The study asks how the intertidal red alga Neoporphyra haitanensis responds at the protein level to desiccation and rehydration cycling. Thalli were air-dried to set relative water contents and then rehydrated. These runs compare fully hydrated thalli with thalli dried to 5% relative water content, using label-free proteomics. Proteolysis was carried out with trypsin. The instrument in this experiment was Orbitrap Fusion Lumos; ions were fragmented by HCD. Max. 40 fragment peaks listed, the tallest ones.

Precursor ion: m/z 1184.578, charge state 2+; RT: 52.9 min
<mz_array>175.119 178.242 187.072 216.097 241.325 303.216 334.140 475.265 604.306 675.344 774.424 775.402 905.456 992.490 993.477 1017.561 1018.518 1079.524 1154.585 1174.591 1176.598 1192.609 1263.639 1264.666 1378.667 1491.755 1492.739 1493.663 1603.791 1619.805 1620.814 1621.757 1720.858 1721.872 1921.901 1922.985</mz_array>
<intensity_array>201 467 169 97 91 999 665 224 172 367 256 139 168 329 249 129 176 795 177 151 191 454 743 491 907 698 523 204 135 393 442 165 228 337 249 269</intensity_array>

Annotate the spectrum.
* 175.12 = y1 +R
* 303.22 = y2 +K
* 475.27 = y4 +GN(+0.98)
* 604.31 = y5 +E
* 675.34 = y6 +A
* 774.42 = y7 +V
* 905.46 = y8 +M
* 992.49 = y9 +S
* 1079.52 = y10 +S
* 1192.61 = y11 +L
* 1263.64 = y12 +A
* 1378.67 = y13 +D
* 1491.76 = y14 +L
* 1619.81 = y15 +Q
* 1720.86 = y16 +T
* 187.07 = b2 +GE
* 334.14 = b3 +F
* 1174.59 = y11-H2O
* 216.10 = internal-NT
* 1620.81 = y15 13C
* 1721.87 = y16 13C

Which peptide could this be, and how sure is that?
GEFLSNTQLDALSSMVAEGN(+0.98)KR
Confidence in the match: 98%

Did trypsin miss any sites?
1 found, after K21.

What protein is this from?
C-phycocyanin beta chain (cpcB, Q1XDB0, Pyropia yezoensis), residues 16 to 37; it is shared, with other genes numbering 2.